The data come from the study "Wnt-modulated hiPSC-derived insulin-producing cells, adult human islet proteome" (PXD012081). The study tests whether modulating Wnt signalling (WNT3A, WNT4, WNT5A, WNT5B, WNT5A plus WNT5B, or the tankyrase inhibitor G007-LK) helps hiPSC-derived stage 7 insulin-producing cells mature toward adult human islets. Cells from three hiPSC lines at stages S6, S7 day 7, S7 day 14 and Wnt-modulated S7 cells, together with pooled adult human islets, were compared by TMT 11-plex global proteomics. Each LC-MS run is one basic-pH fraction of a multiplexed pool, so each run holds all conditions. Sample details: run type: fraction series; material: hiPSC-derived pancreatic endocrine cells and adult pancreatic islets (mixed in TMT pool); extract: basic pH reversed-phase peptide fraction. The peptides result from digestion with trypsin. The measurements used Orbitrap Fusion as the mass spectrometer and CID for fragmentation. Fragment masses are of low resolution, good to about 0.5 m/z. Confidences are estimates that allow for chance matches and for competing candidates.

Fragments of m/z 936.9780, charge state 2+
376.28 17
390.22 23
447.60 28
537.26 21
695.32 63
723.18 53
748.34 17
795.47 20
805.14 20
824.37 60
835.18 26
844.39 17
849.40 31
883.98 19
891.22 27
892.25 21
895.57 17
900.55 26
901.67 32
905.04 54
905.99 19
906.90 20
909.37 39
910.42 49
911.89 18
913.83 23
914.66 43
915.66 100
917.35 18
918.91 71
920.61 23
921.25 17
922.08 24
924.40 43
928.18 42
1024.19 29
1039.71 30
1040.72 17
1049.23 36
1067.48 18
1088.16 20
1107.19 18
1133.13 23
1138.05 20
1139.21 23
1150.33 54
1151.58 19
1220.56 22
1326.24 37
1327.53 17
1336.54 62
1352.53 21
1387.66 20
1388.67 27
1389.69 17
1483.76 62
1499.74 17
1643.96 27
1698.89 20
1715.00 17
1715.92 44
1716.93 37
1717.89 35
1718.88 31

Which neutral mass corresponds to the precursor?
It is 1871.941 Da, since (m/z − 1.00728) × 2 gives that value.

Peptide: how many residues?
The peptide has 14 residues.

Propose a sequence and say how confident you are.
[+229.1629]-C[+57.0215]FGETLSTLNFAQR - 0.99

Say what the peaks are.
390.22 b1, 537.26 b2, 723.18 b4, 748.34 y6, 824.37 b5, 849.40 y7, 909.37 a6, 928.18 prec-18^2, 1024.19 b7, 1049.23 y9, 1150.33 y10, 1220.56 b9-18, 1336.54 y12, 1352.53 b10, 1483.76 y13, 1499.74 b11, 1698.89 b13